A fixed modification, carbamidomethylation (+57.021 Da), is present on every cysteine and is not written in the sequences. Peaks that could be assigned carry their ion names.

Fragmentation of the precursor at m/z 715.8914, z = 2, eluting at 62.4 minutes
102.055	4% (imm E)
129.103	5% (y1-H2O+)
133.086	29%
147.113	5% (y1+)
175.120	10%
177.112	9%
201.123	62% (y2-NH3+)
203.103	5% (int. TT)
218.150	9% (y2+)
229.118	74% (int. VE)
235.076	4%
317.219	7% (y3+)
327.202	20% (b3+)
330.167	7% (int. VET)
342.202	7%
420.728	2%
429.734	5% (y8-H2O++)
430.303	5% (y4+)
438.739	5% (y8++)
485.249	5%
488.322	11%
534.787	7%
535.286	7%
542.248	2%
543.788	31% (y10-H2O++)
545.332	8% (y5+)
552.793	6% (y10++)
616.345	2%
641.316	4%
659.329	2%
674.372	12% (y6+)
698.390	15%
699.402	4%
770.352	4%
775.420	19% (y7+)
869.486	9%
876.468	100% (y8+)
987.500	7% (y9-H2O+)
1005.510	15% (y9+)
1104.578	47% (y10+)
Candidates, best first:
1. (+42.01)-GVKVETTEDLVAK | 55%
2. GVK(+42.01)VETTEDLVAK | 40%
The doubt is over which residue is modified.
Source protein: Electron transfer flavoprotein subunit beta (ETFB, P38117); Precursor neutral mass: 1429.768 Da

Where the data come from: The biological material was derived from Homo sapiens. The sample: method: Q Exactive, LC-MS/MS. Fragmentation type: HCD.